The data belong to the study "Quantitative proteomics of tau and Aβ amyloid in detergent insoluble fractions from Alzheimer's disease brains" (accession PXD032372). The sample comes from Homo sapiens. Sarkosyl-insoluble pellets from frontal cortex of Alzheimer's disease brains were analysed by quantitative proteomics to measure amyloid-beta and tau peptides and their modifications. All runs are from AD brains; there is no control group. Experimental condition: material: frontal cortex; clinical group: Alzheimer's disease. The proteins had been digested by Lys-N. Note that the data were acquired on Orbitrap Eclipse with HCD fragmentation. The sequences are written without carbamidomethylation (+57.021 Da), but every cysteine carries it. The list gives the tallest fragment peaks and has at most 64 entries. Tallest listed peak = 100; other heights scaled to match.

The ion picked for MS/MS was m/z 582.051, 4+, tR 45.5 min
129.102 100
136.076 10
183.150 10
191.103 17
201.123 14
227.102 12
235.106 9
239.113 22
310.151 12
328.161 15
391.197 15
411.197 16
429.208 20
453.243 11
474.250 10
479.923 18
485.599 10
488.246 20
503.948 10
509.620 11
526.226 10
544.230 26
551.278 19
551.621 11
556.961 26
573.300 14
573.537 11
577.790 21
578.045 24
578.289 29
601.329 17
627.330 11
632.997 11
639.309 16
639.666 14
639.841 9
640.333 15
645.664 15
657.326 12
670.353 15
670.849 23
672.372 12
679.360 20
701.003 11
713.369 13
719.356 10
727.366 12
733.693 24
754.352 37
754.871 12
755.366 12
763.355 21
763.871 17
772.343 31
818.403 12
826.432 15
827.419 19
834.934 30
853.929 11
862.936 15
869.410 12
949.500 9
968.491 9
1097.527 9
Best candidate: KDFPIAKGERQSPVDIDTHTA (confident)
Modified residues: none
Formula: C101H161N29O34
Cleavages seen: 13 of 20
Source protein: Carbonic anhydrase 2 (CA2, P00918)
Position in protein: 18-38
Protein's organism: Homo sapiens
Observed mass: 2324.175 Da
Order taken from the database: K1-F3, G8-S12, T20-A21
What each peak is:
* 191.103 = y2
* 328.161 = y3
* 429.208 = y4
* 544.230 = y5
* 657.326 = y6
* 772.343 = y7
* 763.355 = y14++
* 827.419 = y15++
* 862.936 = y16++
* 645.664 = y18+++
* 391.197 = b3
* 488.246 = b4
* 601.329 = b5
* 672.372 = b6
* 679.360 = b12++
* 453.243 = b12+++
* 485.599 = b13+++
* 834.934 = b15++
* 556.961 = b15+++
* 632.997 = b17+++
* 310.151 = y3-H2O
* 411.197 = y4-H2O
* 526.226 = y5-H2O
* 639.309 = y6-H2O
* 754.352 = y14-H2O++
* 818.403 = y15-H2O++
* 853.929 = y16-H2O++
* 227.102 = b2-NH3
* 627.330 = b11-NH3++
* 670.353 = b12-H2O++
* 670.849 = b12-NH3++
* 826.432 = b15-NH3++
* 577.790 = parent-NH3++++
* 239.113 = internal TH
* 578.045 = parent-NH3++++ isotope